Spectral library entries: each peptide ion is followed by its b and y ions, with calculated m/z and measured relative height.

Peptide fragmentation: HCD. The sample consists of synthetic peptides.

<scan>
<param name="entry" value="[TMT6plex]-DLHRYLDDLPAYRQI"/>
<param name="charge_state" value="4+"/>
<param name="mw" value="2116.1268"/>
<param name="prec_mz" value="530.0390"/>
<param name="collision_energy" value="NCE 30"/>
<MZ>629.325 374.211 685.867 419.886 747.415 650.362 579.325 571.811 345.197 416.262 376.224 381.543 457.580 619.998 769.912</MZ>
<height>999 410 380 290 250 190 150 50 30 20 10 10 10 10 10</height>
<ann>"b8^2" "y6^2" "b9^2" "b8^3" "y6" "y5" "y4" "b7^2" "b1" "y3" "b4^2" "b7^3" "b9^3" "b13^3" "b11^2"</ann>
</scan>

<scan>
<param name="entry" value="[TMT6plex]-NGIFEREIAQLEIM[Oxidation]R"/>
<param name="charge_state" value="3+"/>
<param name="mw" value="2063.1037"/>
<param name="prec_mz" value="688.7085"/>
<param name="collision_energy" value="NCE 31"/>
<MZ>815.444 175.119 871.986 694.380 661.387 945.503 473.769 790.430 750.922 514.319 637.848 435.238 876.461 538.290 630.351 677.365 344.213 594.832 805.424 860.956 989.545 564.281 1118.587 401.235 775.903 702.369 322.154</MZ>
<height>999 330 310 290 220 210 200 200 190 150 140 130 120 110 110 80 70 70 70 70 60 50 50 40 30 20 10</height>
<ann>"b12^2" "y1" "b13^2" "b10^2" "b4" "b14^2" "b6^2" "b5" "b11^2" "b3" "y10^2" "y3" "y7" "b7^2" "b9^2" "y5" "b1" "b8^2" "y6" "y14^2" "y8" "y4" "y9" "b2" "y12^2" "y11^2" "y2"</ann>
</scan>

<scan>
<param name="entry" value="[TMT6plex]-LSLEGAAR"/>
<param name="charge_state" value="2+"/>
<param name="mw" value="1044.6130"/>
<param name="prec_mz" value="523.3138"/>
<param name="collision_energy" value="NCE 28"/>
<MZ>374.215 175.119 672.413 871.509 343.254 703.373 800.472 729.434 543.370 430.286 616.341 246.156</MZ>
<height>999 989 659 589 569 559 470 250 210 160 70 40</height>
<ann>"y4" "y1" "b4" "b7" "b1" "y7" "b6" "b5" "b3" "b2" "y6" "y2"</ann>
</scan>

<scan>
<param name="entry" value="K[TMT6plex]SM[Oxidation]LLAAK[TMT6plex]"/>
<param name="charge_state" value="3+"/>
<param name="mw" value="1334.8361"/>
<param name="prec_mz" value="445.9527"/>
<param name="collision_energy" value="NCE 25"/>
<MZ>518.350 447.313 592.333 705.417 376.276 353.212 631.434 296.670 409.754 744.518 316.221 818.501</MZ>
<height>999 519 440 370 230 170 170 110 80 60 30 20</height>
<ann>"y3" "y2" "b3" "b4" "y1" "b4^2" "y4" "b3^2" "b5^2" "y5" "y4^2" "b5"</ann>
</scan>

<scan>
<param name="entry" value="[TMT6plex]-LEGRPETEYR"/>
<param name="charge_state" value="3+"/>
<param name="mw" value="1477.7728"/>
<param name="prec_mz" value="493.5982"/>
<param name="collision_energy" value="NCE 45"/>
<MZ>338.182 175.119 794.368 343.254 472.297 568.273 697.315 529.318 456.261 467.225 343.213 504.249 571.306 506.785 397.688 568.770 391.740 652.838 475.738 685.419</MZ>
<height>999 849 509 440 430 340 220 200 180 110 90 90 60 50 40 30 20 20 10 10</height>
<ann>"y2" "y1" "y6" "b1" "b2" "y4" "y5" "b3" "b6^2" "y3" "b4^2" "y8^2" "b8^2" "b7^2" "y6^2" "y9^2" "b5^2" "b9^2" "y7^2" "b4"</ann>
</scan>

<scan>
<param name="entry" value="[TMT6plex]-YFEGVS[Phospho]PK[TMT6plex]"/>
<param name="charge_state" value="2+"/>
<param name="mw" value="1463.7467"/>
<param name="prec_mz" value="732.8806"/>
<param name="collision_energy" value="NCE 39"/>
<MZ>473.328 376.276 393.234 726.366 669.345 540.302 825.434</MZ>
<height>999 569 559 370 360 230 160</height>
<ann>"y2" "y1" "b1" "b4" "b3" "b2" "b5"</ann>
</scan>

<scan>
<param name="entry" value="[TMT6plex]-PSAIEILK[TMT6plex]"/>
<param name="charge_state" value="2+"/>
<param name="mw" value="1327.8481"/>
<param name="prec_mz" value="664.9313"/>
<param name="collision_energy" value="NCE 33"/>
<MZ>376.276 727.419 485.292 489.360 731.486 598.376 602.444 840.503 414.255 844.570 953.587 915.608 1002.640 327.223</MZ>
<height>999 779 729 649 619 599 579 470 390 380 300 150 140 30</height>
<ann>"y1" "b5" "b3" "y2" "y4" "b4" "y3" "b6" "b2" "y5" "b7" "y6" "y7" "b1"</ann>
</scan>